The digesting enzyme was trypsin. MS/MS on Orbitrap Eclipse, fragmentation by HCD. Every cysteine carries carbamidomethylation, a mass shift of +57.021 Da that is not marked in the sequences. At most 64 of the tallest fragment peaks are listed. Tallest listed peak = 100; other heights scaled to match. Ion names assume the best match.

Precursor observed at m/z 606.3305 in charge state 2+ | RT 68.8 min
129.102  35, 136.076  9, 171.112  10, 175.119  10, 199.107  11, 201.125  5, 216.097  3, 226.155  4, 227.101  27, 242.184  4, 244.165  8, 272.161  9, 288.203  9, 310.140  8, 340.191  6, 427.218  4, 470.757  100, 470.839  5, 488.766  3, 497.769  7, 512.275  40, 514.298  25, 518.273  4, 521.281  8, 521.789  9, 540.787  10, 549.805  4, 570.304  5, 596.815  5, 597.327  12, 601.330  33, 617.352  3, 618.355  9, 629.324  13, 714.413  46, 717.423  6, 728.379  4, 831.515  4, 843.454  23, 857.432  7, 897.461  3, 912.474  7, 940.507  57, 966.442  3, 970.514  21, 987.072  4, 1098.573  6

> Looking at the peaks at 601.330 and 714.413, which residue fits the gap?
The gap equals 113.083 and corresponds to leucine or isoleucine (L/I), which has a residue mass of 113.084.

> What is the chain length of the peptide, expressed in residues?
A total of 11 residues.

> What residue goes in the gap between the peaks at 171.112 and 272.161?
The step is 101.049; threonine (T) has residue mass 101.048 and matches it.

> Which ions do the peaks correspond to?
175.12 y1; 514.30 y4; 601.33 y5; 714.41 y6; 843.45 y7; 940.51 y8; 470.76 y8²⁺; 521.28 y9²⁺; 1098.57 y10; 171.11 b2; 272.16 b3; 512.28 y9-H2O²⁺; 540.79 y10-H2O²⁺; 244.17 a3; 597.33 precursor-H2O²⁺; 199.11 int(TP); 201.13 int(LS); 227.10 int(PE); 427.22 int(PELS)

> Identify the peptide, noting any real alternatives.
LGTPELSPIER - 99%

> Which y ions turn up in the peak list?
y1, y4, y5, y6, y7, y8, y9 and y10.